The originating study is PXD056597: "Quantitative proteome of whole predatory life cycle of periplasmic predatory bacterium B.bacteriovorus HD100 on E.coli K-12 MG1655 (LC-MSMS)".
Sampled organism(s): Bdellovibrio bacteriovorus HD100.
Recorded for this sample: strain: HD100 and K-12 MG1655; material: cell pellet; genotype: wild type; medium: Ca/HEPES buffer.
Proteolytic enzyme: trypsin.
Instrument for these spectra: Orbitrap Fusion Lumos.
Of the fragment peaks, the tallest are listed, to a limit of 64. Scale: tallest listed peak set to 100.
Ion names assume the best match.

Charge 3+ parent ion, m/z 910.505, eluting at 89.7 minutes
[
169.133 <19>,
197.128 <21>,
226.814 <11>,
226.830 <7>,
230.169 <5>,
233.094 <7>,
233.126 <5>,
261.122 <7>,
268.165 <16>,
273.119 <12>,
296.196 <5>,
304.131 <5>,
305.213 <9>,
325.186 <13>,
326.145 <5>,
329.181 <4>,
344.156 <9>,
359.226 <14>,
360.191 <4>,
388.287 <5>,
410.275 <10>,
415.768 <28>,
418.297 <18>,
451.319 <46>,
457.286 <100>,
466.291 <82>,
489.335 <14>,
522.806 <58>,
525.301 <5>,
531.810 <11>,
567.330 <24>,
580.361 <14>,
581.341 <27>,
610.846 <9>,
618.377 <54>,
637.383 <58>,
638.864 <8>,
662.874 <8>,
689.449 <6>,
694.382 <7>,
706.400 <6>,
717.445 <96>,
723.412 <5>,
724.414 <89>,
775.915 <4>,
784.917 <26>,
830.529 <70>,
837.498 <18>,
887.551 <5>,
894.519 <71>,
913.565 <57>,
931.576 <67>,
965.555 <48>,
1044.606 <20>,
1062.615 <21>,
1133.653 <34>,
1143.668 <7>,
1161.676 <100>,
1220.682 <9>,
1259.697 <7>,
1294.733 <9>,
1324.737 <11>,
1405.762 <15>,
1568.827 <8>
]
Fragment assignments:
mz,ion
451.319,y1+
580.361,y2+
637.383,y3+
724.414,y4+
837.498,y5+
894.519,y6+
965.555,y7+
1161.676,y9+
581.341,y9++
1324.737,y10+
662.874,y10++
418.297,b1+
489.335,b2+
618.377,b3+
717.445,b4+
830.529,b5+
931.576,b6+
1062.615,b7+
1133.653,b8+
1220.682,b9+
1405.762,b11+
1568.827,b12+
706.400,y4-H2O+
1143.668,y9-H2O+
913.565,b6-H2O+
1044.606,b7-H2O+
1259.697,b10-H2O+
689.449,a4+
169.133,internal PV-CO
197.128,internal PV
233.094,internal TM
233.126,internal YP-CO
261.122,internal YP
268.165,internal PVA
273.119,internal SGQ
304.131,internal TMA
325.186,internal PVAG
329.181,internal AGLS
344.156,internal ASGQ
360.191,internal YPV
525.301,internal PVAGLS
305.213,tag ion
Proposed peptides:
- [+304.2071]-LAEVLTMASGQYPVAGLSGEK[+304.2071] (prob. 0.99)
Chemical formula: C109[13C]14H203N25[15N]4O37S
Theoretical neutral mass: 2728.4966 Da
Matched intensity: 72%
Backbone bonds with an ion: 18 of 20
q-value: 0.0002
Neutral mass: 2728.493 Da
Order taken from the database: G10-Q11, P13-V14